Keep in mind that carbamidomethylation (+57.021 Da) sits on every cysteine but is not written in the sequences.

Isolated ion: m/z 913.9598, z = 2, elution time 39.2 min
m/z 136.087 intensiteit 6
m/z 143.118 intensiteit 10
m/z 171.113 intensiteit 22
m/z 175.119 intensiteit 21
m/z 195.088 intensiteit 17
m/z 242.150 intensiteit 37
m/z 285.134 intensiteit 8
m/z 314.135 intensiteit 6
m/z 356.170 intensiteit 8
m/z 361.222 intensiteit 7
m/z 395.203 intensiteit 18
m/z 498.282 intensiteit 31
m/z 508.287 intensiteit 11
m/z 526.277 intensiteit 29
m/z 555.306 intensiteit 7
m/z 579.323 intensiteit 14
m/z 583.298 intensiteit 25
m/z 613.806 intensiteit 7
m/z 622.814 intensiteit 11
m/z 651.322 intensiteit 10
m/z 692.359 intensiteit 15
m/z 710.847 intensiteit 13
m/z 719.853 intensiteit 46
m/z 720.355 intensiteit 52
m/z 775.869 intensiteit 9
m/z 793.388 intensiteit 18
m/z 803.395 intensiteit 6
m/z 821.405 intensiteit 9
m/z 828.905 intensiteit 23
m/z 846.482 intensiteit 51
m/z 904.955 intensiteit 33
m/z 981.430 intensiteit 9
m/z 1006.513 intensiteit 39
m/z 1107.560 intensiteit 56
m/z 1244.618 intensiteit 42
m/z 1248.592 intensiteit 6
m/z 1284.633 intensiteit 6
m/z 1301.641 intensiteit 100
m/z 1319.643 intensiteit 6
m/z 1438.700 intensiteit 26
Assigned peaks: 175.119 = y(1) +R, 395.203 = y(3) +GY, 508.287 = y(4) +I, 579.323 = y(5) +A, 846.482 = y(8) +PGL, 1006.513 = y(9) +C, 1107.560 = y(10) +T, 1244.618 = y(11) +H, 622.814 = y(11)^2, 1301.641 = y(12) +G, 651.322 = y(12)^2, 1438.700 = y(13) +H, 719.853 = y(13)^2, 793.388 = y(14)^2 +F, 828.905 = y(15)^2 +A, 171.113 = b(2) +AV, 242.150 = b(3) +A, 526.277 = b(5) +FH, 583.298 = b(6) +G, 720.355 = b(7) +H, 821.405 = b(8) +T, 981.430 = b(9) +C, 1248.592 = b(12) +PGL, 613.806 = y(11)-H2O^2, 710.847 = y(13)-H2O^2, 803.395 = b(8)-H2O, 143.118 = a(2), 498.282 = a(5), 555.306 = a(6), 692.359 = a(7), 904.955 = prec-H2O^2, 195.088 = internal HG, 285.134 = internal FH, 356.170 = internal AFH
Peptide call: AVAFHGHTCPGLAIGYR (near certain)
Mods: only the fixed ones; Formula: C82H123N25O21S; Backbone bonds with an ion: 12 of 16; Precursor neutral mass: 1825.905 Da; Order not fixed by the main ion series: A1-V2, P10-L12, G15-Y16

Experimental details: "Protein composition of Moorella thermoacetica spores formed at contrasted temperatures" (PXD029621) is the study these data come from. Sample from Moorella thermoacetica ATCC 39073. Spores lysed by bead beating, proteins given a short SDS-PAGE migration and in-gel trypsin digestion; nanoLC C18 75-min gradient on a Q Exactive Plus, data-dependent HCD, label-free spectral counting. Sample conditions: strain: ATCC 39073; material: spores; treatment: sporulation at 55 °C; medium: meat liver agar; extract: total spore protein extract. The proteins underwent trypsin digestion. Acquisition: HCD on Exactive Plus.